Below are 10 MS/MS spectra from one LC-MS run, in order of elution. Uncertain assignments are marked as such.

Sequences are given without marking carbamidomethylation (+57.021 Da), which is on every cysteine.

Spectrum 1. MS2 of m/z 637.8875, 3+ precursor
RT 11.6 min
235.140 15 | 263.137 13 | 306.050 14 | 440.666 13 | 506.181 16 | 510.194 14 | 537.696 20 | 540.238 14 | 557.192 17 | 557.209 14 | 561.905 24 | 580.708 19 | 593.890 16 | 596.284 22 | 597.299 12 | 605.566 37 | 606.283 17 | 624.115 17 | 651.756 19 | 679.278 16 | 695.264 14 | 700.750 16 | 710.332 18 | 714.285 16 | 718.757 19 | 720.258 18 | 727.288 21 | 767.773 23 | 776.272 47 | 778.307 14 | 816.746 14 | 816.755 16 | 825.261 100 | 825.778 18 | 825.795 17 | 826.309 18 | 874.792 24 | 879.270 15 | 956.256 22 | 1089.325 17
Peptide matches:
1. YVDEENS(ph)DGETS(ph)NHR | 75%
2. YVDEENS(ph)DGET(ph)SNHR | 15%
Assignments (top candidate): 440.666: y7++, 825.261: y13++, 874.792: y14++, 263.137: b2+, 1089.325: b9+, 596.284: y5-H3PO4+, 718.757: y12-H3PO4++, 776.272: y13-H3PO4++, 816.746: y13-NH3++, 825.795: y14-H3PO4++, 235.140: a2+

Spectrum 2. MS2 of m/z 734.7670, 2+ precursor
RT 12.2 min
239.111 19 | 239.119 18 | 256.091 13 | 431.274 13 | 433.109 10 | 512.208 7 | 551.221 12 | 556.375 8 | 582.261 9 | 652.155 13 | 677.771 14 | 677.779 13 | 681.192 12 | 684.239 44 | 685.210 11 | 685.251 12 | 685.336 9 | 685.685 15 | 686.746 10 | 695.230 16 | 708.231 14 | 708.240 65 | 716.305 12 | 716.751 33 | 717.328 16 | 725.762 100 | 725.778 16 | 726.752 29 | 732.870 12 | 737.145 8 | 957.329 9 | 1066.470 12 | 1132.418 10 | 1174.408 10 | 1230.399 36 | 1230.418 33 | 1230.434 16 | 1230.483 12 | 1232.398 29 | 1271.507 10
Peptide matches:
1. THGSEYY(ph)ECSR | 50%
2. THGSEY(ph)YECSR | 40%
Assignments (top candidate): 551.221: y4+, 957.329: y6+, 1230.418: y9+, 684.239: y10++, 239.111: b2+, 512.208: b5+, 725.762: prec-H2O++

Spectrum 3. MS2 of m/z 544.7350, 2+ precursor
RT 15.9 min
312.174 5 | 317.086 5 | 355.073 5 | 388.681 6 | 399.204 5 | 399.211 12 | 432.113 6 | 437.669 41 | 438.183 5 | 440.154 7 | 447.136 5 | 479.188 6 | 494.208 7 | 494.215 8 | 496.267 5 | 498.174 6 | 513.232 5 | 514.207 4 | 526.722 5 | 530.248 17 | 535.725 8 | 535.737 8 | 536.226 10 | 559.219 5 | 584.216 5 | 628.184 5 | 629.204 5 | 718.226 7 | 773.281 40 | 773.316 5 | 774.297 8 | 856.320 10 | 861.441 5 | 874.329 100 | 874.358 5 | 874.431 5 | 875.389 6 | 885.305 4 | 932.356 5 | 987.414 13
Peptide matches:
1. TLTY(ph)MSHR | 99%
Assignments: 399.211: y3+, 530.248: y4+, 773.281: y5+, 874.329: y6+, 437.669: y6++, 987.414: y7+, 494.208: y7++, 559.219: b4+, 856.320: y6-H2O+, 535.725: prec-H2O++, 536.226: prec-NH3++

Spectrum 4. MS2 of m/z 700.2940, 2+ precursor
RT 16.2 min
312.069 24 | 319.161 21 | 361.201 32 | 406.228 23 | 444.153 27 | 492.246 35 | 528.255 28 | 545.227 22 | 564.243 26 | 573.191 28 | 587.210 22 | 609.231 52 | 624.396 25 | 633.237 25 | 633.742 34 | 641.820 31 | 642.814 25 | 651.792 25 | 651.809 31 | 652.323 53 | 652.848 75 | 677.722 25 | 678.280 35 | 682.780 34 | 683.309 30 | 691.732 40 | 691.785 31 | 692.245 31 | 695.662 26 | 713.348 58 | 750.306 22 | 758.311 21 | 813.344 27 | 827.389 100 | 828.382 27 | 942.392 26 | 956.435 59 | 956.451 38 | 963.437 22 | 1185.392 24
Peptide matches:
1. YT(ph)VENGYSTSAK | 80%
2. Y(ph)TVENGYSTSAK | 10%
Assignments (top candidate): 406.228: y4+, 713.348: y7+, 827.389: y8+, 956.435: y9+, 528.255: y10++, 444.153: b3+, 573.191: b4+, 691.785: prec-NH3++

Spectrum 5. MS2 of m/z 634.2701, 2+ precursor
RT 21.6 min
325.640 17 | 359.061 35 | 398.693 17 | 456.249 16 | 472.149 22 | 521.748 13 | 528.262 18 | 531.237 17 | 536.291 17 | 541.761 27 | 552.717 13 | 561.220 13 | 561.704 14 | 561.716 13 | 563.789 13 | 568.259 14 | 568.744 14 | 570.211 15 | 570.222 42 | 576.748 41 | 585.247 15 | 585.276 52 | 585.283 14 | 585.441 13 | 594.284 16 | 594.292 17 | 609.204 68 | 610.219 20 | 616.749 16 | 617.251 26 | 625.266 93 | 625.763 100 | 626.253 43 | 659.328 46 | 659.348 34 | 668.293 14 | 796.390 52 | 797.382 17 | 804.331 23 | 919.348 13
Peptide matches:
1. DY(ph)LHY(ph)IRK | 99%
Assignments: 659.328: y4+, 796.390: y5+, 398.693: y5++, 576.748: y7++, 359.061: b2+, 472.149: b3+, 609.204: b4+, 561.220: b7++, 585.276: prec-H3PO4++, 625.266: prec-H2O++, 625.763: prec-NH3++

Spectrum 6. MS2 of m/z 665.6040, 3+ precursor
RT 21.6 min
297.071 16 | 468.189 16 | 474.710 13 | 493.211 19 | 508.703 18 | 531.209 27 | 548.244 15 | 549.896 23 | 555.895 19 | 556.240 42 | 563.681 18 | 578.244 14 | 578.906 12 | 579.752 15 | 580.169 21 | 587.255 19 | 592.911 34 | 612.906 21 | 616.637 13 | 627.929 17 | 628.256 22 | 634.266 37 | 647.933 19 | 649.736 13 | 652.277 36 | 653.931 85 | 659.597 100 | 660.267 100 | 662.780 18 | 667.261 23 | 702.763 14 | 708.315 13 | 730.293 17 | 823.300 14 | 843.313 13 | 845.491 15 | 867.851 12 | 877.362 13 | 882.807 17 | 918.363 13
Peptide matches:
1. EAEHLY(ph)HTLES(ph)SYQK | 45%
2. EAEHLY(ph)HTLESS(ph)YQK | 25%
3. EAEHLY(ph)HTLESSY(ph)QK | 15%
Assignments (top candidate): 555.895: y12+++, 823.300: b6+, 531.209: b8++, 652.277: b10++, 578.244: y9-NH3++, 730.293: b12-H3PO4++, 659.597: prec-H2O+++

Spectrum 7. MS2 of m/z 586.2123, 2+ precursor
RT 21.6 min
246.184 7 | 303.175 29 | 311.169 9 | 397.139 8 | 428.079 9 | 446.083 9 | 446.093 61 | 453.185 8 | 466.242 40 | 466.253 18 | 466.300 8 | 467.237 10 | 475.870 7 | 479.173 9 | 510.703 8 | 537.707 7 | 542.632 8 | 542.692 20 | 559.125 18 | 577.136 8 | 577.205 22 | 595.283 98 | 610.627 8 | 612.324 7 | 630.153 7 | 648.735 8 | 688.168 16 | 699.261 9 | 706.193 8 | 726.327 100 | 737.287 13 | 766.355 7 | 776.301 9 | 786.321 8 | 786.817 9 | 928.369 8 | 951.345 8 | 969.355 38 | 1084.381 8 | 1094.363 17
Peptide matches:
1. SDY(ph)MEYAGR | 99%
Assignments: 303.175: y3+, 466.242: y4+, 595.283: y5+, 726.327: y6+, 969.355: y7+, 1084.381: y8+, 542.692: y8++, 446.093: b3+, 577.136: b4+, 706.193: b5+, 951.345: y7-H2O+, 428.079: b3-H2O+, 559.125: b4-H2O+, 688.168: b5-H2O+, 577.205: prec-H2O++

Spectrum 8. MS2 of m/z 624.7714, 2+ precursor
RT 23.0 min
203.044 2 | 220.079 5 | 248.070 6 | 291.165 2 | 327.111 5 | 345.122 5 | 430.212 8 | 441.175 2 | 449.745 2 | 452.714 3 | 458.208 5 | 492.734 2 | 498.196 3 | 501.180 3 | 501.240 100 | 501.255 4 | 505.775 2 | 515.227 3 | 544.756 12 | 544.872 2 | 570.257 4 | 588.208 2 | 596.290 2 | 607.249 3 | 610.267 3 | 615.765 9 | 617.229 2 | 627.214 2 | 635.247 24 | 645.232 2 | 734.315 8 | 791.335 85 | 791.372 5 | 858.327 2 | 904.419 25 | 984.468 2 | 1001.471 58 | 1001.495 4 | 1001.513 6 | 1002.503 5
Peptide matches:
1. CSPIGVY(ph)TSGK | 99%
Assignments: 291.165: y3+, 635.247: y5+, 734.315: y6+, 791.335: y7+, 904.419: y8+, 452.714: y8++, 1001.471: y9+, 501.240: y9++, 544.756: y10++, 248.070: b2+, 345.122: b3+, 458.208: b4+, 515.227: b5+, 617.229: y5-H2O+, 327.111: b3-H2O+, 596.290: b6-H2O+, 220.079: a2+, 430.212: a4+, 615.765: prec-H2O++, 610.267: PIGVY(ph) internal

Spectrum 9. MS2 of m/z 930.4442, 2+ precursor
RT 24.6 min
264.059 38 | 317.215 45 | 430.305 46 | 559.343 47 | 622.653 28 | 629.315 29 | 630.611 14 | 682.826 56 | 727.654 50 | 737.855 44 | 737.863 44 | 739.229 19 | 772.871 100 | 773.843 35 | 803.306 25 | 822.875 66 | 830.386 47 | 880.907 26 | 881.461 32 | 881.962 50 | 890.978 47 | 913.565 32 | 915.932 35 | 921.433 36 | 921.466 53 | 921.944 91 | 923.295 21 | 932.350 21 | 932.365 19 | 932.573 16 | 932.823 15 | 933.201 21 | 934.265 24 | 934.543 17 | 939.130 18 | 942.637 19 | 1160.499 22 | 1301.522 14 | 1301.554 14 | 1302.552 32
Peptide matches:
1. VTDAPTY(ph)TTRDELVAK | 50%
2. VTDAPTYT(ph)TRDELVAK | 15%
3. VTDAPTYTT(ph)RDELVAK | 10%
4. VTDAPT(ph)YTTRDELVAK | 10%
Assignments (top candidate): 317.215: y3+, 430.305: y4+, 559.343: y5+, 772.871: y13++, 830.386: y14++, 880.907: y15++, 1301.554: b11+, 881.461: prec-H3PO4++, 921.433: prec-H2O++, 921.944: prec-NH3++, 881.962: prec-H3PO4++ iso1

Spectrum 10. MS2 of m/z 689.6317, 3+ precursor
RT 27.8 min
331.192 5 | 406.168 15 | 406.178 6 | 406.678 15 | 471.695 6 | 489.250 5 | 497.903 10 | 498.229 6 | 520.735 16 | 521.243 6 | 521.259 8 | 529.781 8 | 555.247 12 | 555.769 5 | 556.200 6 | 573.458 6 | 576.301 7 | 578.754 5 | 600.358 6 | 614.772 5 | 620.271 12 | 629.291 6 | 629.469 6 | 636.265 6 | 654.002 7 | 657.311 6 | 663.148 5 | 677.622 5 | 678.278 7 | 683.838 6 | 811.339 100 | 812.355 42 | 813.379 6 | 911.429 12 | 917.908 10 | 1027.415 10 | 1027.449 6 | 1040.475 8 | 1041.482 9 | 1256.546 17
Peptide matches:
1. TMIVHDDVESEPAMT(ph)PSK | 85%
2. TMIVHDDVESEPAMTPS(ph)K | 5%
Assignments (top candidate): 331.192: y3+, 811.339: y7+, 406.178: y7++, 1027.415: y9+, 917.908: y16++, 812.355: b7+, 406.678: b7++, 911.429: b8+, 1040.475: b9+, 520.735: b9++, 1256.546: b11+, 555.247: b10-H2O++, 1041.482: b9+ iso1

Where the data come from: Sample organism: Homo sapiens. The sample: strain: HEK293T; material: cell lysate; extract: TiO2 phosphopeptide enrichment. Proteolysis was carried out with trypsin.